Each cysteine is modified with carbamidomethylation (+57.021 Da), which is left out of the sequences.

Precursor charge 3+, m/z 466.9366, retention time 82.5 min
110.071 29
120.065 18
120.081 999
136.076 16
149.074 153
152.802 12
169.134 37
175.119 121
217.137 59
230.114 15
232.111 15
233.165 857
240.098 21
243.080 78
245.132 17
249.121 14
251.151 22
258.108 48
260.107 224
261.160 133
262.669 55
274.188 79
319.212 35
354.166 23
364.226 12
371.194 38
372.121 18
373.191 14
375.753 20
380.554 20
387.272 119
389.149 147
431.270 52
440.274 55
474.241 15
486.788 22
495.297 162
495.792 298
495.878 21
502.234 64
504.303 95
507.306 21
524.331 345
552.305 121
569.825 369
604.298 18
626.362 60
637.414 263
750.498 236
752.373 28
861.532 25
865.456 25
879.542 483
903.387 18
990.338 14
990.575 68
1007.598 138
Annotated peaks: 110.071: imm H | 120.081: imm F | 175.119: y1 | 217.137: internal IM-CO | 230.114: internal QE-CO | 232.111: internal MQ-CO | 233.165: a2 | 240.098: internal QE-H2O | 245.132: internal IM | 251.151: internal LH | 258.108: internal QE | 260.107: internal MQ | 261.160: b2 | 262.669: y4 2+ | 274.188: y2 | 319.212: y5 2+ | 371.194: internal QEL | 373.191: internal IMQ | 375.753: y6 2+ | 387.272: y3 | 389.149: internal MQE | 431.270: y7-H2O 2+ | 440.274: y7 2+ | 495.297: y8-H2O 2+ | 495.792: y8-NH3 2+ | 502.234: internal IMQE | 504.303: y8 2+ | 507.306: y4-NH3 | 524.331: y4 | 569.825: y9 2+ | 626.362: y10 2+ | 637.414: y5 | 750.498: y6 | 861.532: y7-H2O | 879.542: y7 | 990.575: y8-NH3 | 1007.598: y8
Candidate: FIMQELLHIVR [0.99]
Mods: none | Error: +1.9 ppm | Explained intensity: 89% | Cleavages seen: 10 of 10 | From protein: Importin-8 (Ipo8, Q7TMY7) | Precursor neutral mass: 1397.788 Da | Order not shown by the fragments: none

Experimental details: The sample was taken from Mus musculus. Proteins were subjected to digestion with trypsin. The peptide ions were fragmented by HCD; the mass spectrometer was Orbitrap Exploris 480.